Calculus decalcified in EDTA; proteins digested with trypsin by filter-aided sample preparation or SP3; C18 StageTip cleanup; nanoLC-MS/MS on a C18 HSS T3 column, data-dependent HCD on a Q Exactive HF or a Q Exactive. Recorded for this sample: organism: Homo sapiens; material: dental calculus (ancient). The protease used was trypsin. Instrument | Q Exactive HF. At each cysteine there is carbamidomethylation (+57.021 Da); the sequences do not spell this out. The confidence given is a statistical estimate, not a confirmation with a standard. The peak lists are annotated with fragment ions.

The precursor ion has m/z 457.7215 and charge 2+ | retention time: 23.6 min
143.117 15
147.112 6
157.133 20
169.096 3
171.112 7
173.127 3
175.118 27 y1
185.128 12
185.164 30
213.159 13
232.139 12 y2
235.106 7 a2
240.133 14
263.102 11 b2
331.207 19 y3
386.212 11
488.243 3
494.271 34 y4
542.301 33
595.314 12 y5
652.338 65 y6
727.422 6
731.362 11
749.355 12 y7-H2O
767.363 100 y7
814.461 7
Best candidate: FDGTYVGR (secure)
Modifications: none
Molecular formula: C41H59N11O13
Matched intensity: 61%
Bond coverage: 7 of 7
Residues the ladder does not order: none